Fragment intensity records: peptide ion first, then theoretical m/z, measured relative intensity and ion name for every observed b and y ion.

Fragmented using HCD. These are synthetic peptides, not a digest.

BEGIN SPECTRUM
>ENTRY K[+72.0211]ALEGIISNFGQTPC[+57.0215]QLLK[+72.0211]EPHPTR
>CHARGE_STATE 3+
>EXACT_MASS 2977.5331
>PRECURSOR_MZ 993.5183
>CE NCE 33
| m/z | intensidad | asignación |
| ---: | ---: | ---: |
| 175.119 | 21 | y1 |
| 272.160 | 30 | b2 |
| 373.219 | 29 | y3 |
| 385.245 | 30 | b3 |
| 510.278 | 4 | y4 |
| 514.287 | 5 | b4 |
| 607.331 | 40 | y5 |
| 684.393 | 8 | b6 |
| 736.374 | 17 | y6 |
| 908.949 | 4 | b16²⁺ |
| 936.490 | 20 | y7 |
| 1022.033 | 100 | b18²⁺ |
| 1049.574 | 18 | y8 |
| 1122.091 | 10 | b19²⁺ |
END SPECTRUM

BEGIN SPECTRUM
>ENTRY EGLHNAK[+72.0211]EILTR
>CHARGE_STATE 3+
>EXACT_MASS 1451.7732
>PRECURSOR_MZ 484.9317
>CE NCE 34
| m/z | intensidad | asignación |
| ---: | ---: | ---: |
| 175.119 | 44 | y1 |
| 187.071 | 2 | b2 |
| 195.129 | 2 | y3²⁺ |
| 251.671 | 2 | y4²⁺ |
| 276.167 | 37 | y2 |
| 389.251 | 100 | y3 |
| 411.709 | 2 | b7²⁺ |
| 437.214 | 7 | b4 |
| 502.335 | 77 | y4 |
| 551.257 | 7 | b5 |
| 577.320 | 2 | y9²⁺ |
| 622.294 | 30 | b6 |
| 631.377 | 89 | y5 |
| 662.373 | 2 | y11²⁺ |
| 822.410 | 7 | b7 |
| 831.493 | 7 | y6 |
| 902.531 | 2 | y7 |
| 951.453 | 9 | b8 |
| 1016.573 | 3 | y8 |
END SPECTRUM

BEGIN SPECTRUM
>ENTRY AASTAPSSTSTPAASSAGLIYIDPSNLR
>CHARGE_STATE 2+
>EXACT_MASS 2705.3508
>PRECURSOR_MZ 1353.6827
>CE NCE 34
| m/z | intensidad | asignación |
| ---: | ---: | ---: |
| 143.081 | 3 | b2 |
| 175.119 | 6 | y1 |
| 586.331 | 100 | y5 |
| 701.358 | 8 | y6 |
| 814.442 | 4 | y7 |
| 977.505 | 11 | y8 |
| 1090.589 | 3 | y9 |
| 1260.695 | 5 | y11 |
| 1418.764 | 3 | y13 |
| 1505.796 | 4 | y14 |
| 1744.923 | 9 | y17 |
END SPECTRUM

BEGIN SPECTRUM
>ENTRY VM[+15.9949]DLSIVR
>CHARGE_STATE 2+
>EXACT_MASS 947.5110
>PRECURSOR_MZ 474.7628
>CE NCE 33
| m/z | intensidad | asignación |
| ---: | ---: | ---: |
| 175.119 | 31 | y1 |
| 247.111 | 11 | b2 |
| 274.187 | 10 | y2 |
| 362.138 | 14 | b3 |
| 387.271 | 9 | y3 |
| 425.229 | 4 | y7²⁺ |
| 474.303 | 43 | y4 |
| 475.222 | 2 | b4 |
| 587.388 | 45 | y5 |
| 702.414 | 100 | y6 |
| 849.450 | 18 | y7 |
END SPECTRUM

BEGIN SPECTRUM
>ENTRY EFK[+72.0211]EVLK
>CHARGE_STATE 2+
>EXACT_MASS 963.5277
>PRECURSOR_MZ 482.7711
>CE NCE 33
| m/z | intensidad | asignación |
| ---: | ---: | ---: |
| 147.113 | 100 | y1 |
| 260.197 | 77 | y2 |
| 277.118 | 3 | b2 |
| 344.716 | 14 | y5²⁺ |
| 359.265 | 39 | y3 |
| 418.250 | 12 | y6²⁺ |
| 477.234 | 16 | b3 |
| 488.308 | 80 | y4 |
| 606.277 | 7 | b4 |
| 688.424 | 87 | y5 |
| 835.492 | 10 | y6 |
END SPECTRUM

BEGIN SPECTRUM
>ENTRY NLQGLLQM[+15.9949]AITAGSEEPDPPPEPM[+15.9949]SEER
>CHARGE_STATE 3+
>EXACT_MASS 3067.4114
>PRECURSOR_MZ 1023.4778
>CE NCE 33
| m/z | intensidad | asignación |
| ---: | ---: | ---: |
| 175.119 | 71 | y1 |
| 228.134 | 18 | b2 |
| 304.162 | 22 | y2 |
| 356.193 | 16 | b3 |
| 382.666 | 10 | y6²⁺ |
| 413.214 | 7 | b4 |
| 495.713 | 7 | y8²⁺ |
| 520.236 | 7 | y4 |
| 544.240 | 79 | y9²⁺ |
| 592.766 | 100 | y10²⁺ |
| 764.324 | 36 | y6 |
| 985.514 | 10 | b9 |
| 990.420 | 29 | y8 |
| 1087.472 | 31 | y9 |
| 1184.525 | 76 | y10 |
END SPECTRUM

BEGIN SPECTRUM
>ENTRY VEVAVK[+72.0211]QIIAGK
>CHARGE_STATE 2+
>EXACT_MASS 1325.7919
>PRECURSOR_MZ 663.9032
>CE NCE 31
| m/z | intensidad | asignación |
| ---: | ---: | ---: |
| 147.113 | 33 | y1 |
| 204.134 | 14 | y2 |
| 229.118 | 100 | b2 |
| 275.171 | 25 | y3 |
| 315.203 | 1 | y6²⁺ |
| 328.187 | 24 | b3 |
| 388.255 | 11 | y4 |
| 399.224 | 20 | b4 |
| 415.261 | 3 | y7²⁺ |
| 464.795 | 3 | y8²⁺ |
| 470.279 | 8 | b8²⁺ |
| 498.292 | 2 | b5 |
| 501.340 | 6 | y5 |
| 549.848 | 5 | y10²⁺ |
| 562.340 | 1 | b10²⁺ |
| 629.398 | 14 | y6 |
| 698.408 | 3 | b6 |
| 826.467 | 2 | b7 |
| 829.514 | 21 | y7 |
| 928.583 | 19 | y8 |
| 939.551 | 5 | b8 |
| 999.620 | 21 | y9 |
| 1052.635 | 1 | b9 |
| 1098.688 | 17 | y10 |
| 1227.731 | 5 | y11 |
END SPECTRUM

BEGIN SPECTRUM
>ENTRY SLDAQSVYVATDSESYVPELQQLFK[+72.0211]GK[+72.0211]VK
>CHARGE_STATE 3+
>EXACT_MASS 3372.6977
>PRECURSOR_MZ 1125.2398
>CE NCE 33
| m/z | intensidad | asignación |
| ---: | ---: | ---: |
| 147.113 | 17 | y1 |
| 201.123 | 14 | b2 |
| 246.181 | 12 | y2 |
| 316.150 | 18 | b3 |
| 387.187 | 9 | b4 |
| 446.297 | 10 | y3 |
| 503.319 | 36 | y4 |
| 515.246 | 9 | b5 |
| 602.278 | 6 | b6 |
| 701.346 | 8 | b7 |
| 703.435 | 24 | y5 |
| 779.946 | 21 | y12²⁺ |
| 850.503 | 34 | y6 |
| 864.410 | 10 | b8 |
| 963.478 | 10 | b9 |
| 963.587 | 24 | y7 |
| 1034.515 | 4 | b10 |
| 1091.646 | 15 | y8 |
| 1219.704 | 18 | y9 |
| 1332.789 | 13 | y10 |
| 1461.831 | 6 | y11 |
| 1558.884 | 100 | y12 |
| 1657.952 | 8 | y13 |
END SPECTRUM